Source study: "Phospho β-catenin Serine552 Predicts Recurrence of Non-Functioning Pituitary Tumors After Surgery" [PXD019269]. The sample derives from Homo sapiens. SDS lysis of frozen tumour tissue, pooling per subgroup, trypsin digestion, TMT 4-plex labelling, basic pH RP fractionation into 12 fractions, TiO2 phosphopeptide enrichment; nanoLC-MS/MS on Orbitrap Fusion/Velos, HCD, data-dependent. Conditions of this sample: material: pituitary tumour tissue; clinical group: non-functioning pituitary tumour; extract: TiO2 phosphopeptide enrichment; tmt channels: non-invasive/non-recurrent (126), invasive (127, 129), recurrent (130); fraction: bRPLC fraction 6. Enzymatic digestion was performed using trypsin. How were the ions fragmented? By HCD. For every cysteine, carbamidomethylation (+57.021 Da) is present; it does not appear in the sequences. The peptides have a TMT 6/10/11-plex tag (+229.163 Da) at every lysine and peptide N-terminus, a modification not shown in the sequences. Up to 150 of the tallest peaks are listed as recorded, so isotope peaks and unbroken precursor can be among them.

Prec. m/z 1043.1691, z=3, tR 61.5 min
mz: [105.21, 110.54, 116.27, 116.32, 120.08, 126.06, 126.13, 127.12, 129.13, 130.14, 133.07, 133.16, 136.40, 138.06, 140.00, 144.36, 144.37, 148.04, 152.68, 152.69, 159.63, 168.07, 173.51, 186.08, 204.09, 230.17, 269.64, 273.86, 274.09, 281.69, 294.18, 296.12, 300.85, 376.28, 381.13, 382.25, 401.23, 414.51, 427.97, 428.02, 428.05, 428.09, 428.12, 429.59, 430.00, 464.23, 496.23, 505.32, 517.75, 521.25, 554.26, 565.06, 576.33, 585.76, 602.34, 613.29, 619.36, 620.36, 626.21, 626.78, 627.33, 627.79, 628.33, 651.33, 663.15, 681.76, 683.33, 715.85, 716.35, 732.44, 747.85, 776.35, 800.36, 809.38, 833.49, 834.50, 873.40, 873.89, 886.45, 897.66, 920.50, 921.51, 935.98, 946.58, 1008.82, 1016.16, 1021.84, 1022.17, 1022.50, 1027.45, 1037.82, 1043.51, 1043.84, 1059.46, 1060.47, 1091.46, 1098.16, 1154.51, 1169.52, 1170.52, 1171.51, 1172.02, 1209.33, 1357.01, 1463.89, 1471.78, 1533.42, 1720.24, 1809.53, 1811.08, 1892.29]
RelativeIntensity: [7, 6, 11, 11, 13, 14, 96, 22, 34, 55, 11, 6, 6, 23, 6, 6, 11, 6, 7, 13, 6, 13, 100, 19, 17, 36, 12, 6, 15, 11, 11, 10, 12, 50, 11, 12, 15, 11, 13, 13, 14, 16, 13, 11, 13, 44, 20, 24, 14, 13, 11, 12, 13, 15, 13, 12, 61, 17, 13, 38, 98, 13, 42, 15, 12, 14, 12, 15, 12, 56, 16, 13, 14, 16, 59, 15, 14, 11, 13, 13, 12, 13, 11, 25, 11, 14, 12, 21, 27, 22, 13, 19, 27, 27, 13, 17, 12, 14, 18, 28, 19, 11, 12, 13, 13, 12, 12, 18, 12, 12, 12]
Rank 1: RDNM(ox)NDNFLEGEEENELTLNEK
Reliability: 0.99
Modified residues: oxidation on M4; Calculated monoisotopic mass: 3126.4817 Da; Matched intensity: 35%; Bonds covered: 11 of 21; Protein: Secretogranin-1 (CHGB, P05060); Residues: 539-560; Measured neutral mass: 3126.485 Da; Order taken from the database: R1-D6, N7-F8, E12-E16
Peak assignments: imm. F = 120.08; tag reporter = 126.13; tag reporter = 127.12; tag reporter = 129.13; tag reporter = 130.14; tag ion = 230.17; y1 = 376.28; b6^2 = 496.23; y2 = 505.32; y3-17 = 602.34; y3 = 619.36; y3 M+1 = 620.36; b8^2 = 626.78; b9^2 = 683.33; y4 = 732.44; b10^2 = 747.85; b11^2 = 776.35; y5 = 833.49; y5 M+1 = 834.50; y6 = 946.58; prec-64^3 = 1021.84; prec-64^3 M+1 = 1022.17; prec-64^3 M+2 = 1022.50; b16^2 = 1091.46